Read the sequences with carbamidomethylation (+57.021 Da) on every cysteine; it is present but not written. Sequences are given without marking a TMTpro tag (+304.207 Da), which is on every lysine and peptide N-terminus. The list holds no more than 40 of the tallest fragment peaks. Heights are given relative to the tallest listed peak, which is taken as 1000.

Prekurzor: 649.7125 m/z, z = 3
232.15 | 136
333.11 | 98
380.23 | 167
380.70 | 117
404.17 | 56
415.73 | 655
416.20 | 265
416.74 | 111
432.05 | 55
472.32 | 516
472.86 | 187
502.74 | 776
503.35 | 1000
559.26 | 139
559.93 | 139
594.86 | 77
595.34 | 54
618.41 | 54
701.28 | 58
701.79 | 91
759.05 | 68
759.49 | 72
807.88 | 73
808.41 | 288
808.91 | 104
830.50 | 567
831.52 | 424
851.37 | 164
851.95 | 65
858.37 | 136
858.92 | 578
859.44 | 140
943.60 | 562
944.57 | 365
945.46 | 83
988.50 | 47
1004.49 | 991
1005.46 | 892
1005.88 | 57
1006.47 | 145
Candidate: VLELALPDFVNVTGR - secure, 99%
Chemical formula: C83[13C]7H148N20[15N]2O25
Mass error: -0.2 ppm
Intensity explained: 53%
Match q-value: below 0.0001
From protein: HTH cro/C1-type domain-containing protein (KY5_5553c, A0A291QFU2)
Position in protein: 107-121
Order taken from the database: L2-L4, P7-V10, G14-R15
Interpreted peaks: 232.15 -> y2; 333.11 -> y3; 432.05 -> y4; 1004.49 -> y9; 502.74 -> y9++; 559.26 -> y10++; 594.86 -> y11++; 404.17 -> b1; 759.49 -> b4; 380.23 -> b4++; 830.50 -> b5; 943.60 -> b6; 472.32 -> b6++; 701.79 -> b10++; 808.41 -> b12++; 858.92 -> b13++; 618.41 -> a3; 944.57 -> b6 iso1

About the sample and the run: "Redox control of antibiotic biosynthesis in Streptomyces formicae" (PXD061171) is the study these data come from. The specimen is from Streptomyces formicae. The sample: material: whole-cell biomass; medium: SFM agar; time: 5 days growth. The digesting enzyme was trypsin. Instrument used: Orbitrap Eclipse. Fragmentation used: CID. Low-resolution MS/MS; allow 0.5 m/z on fragment masses.